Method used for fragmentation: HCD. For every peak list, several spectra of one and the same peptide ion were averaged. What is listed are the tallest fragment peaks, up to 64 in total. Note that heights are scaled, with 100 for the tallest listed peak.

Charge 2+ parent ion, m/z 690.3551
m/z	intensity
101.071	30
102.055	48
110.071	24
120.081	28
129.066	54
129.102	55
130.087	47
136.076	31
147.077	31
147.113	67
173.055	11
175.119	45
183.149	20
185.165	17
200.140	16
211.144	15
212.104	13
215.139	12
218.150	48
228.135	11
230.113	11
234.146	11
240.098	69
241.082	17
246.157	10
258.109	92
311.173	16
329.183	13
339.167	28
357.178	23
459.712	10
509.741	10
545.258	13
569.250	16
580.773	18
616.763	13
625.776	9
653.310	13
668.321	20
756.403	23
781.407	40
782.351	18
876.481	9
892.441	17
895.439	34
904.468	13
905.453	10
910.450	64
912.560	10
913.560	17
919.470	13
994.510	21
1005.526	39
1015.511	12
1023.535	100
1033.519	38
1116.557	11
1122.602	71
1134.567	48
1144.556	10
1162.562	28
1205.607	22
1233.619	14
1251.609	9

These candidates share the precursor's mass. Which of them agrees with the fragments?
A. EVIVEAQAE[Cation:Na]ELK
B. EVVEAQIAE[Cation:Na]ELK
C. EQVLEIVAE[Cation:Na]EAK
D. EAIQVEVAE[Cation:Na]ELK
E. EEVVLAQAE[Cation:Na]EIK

C (EQVLEIVAE[Cation:Na]EAK). The number of matched b and y ions is 2 for A, 2 for B, 12 for C, 2 for D and 2 for E.

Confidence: 99%
Peak annotations: imm Q 101.071 | a1 102.055 | y1-H2O 129.102 | y1-NH3 130.087 | y1 147.113 | y2-H2O 200.140 | y2 218.150 | int. QV 228.135 | a2 230.113 | b2-H2O 240.098 | b2-NH3 241.082 | b2 258.109 | a3 329.183 | b3-H2O 339.167 | b3 357.178 | y5 569.250 | y6 668.321 | y7 781.407 | y8-H2O 892.441 | y8 910.450 | y9-H2O 1005.526 | b9-H2O 1015.511 | y9 1023.535 | b9 1033.519 | y10 1122.602 | a10 1134.567 | b10-H2O 1144.556 | b10 1162.562